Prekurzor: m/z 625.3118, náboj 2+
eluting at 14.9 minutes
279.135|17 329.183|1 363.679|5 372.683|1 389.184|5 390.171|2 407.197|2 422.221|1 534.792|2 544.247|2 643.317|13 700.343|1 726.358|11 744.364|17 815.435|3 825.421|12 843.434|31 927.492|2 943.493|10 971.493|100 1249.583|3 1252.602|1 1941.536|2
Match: RADNSVTVQPY (99%)
PTMs: none
Elemental formula: C53H84N16O19
Theoretical neutral mass: 1248.6099 Da
Error: -0.7 ppm
Matched intensity: 96%
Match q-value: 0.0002
Measured neutral mass: 1248.609 Da
Peaks accounted for:
b9: 971.493
b8: 843.434
y2: 279.135
b7: 744.364
b6: 643.317
b8-H2O: 825.421
b7-H2O: 726.358
a9: 943.493
b7-H2O 2+: 363.679
y3-H2O: 389.184
a8: 815.435
b5: 544.247
y3: 407.197
y3-NH3: 390.171
b8 2+: 422.221
int. TVQ: 329.183
b7 2+: 372.683

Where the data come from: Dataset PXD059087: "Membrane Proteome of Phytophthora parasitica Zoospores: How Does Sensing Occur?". Sampled organism(s): Phytophthora nicotianae. Recorded for this sample: material: zoospore cell body membrane fraction; time: zoospore stage; medium: V8 liquid medium, then 2% water agar for 7 days, zoospores released in water; extract: membrane-enriched (Mem-PER), SDS-PAGE gel band in-gel tryptic digest. Digestion enzyme: trypsin. Spectra were acquired on timsTOF Pro.